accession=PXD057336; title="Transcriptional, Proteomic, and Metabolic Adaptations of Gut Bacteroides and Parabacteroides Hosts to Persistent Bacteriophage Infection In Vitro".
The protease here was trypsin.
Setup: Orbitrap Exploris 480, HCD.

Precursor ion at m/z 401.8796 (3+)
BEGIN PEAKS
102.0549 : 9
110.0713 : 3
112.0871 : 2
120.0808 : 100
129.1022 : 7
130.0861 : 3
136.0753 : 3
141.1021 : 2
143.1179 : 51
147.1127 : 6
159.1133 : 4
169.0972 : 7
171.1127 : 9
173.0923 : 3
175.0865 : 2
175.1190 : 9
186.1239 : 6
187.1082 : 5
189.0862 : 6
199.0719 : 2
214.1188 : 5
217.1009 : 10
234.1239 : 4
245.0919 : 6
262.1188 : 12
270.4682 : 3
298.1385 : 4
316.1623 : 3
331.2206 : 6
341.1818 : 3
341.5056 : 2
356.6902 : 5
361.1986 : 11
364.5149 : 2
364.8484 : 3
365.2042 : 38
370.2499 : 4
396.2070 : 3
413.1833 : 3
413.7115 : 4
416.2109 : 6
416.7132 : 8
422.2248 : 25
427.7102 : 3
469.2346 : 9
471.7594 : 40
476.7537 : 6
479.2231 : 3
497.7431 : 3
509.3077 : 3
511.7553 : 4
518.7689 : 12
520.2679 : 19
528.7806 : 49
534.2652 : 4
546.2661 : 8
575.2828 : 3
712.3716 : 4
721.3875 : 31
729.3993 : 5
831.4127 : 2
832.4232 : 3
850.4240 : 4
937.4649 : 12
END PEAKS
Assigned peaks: immonium E at 102.0549; immonium R-NH3 at 112.0871; immonium F at 120.0808; internal PA-CO at 141.1021; internal PA at 169.0972; internal AT at 173.0923; y1 at 175.1190; internal NV-CO at 186.1239; internal NV at 214.1188; a2 at 234.1239; b2-NH3 at 245.0919; b2 at 262.1188; y2 at 331.2206; y6-NH3(2+) at 356.6902; y6(2+) at 365.2042; precursor-NH3(3+) at 396.2070; y7-NH3(2+) at 413.7115; y7(2+) at 422.2248; y8(2+) at 471.7594; y9-NH3(2+) at 520.2679; y9(2+) at 528.7806; y6-NH3 at 712.3716; y6 at 729.3993
Putative peptide: FNVNPATERR [high, 99%]
Modified residues: none
Monoisotopic mass: 1202.6156 Da
Precursor error: +1.1 ppm
Observed mass: 1202.617 Da
Order not fixed by the main ion series: P5-E8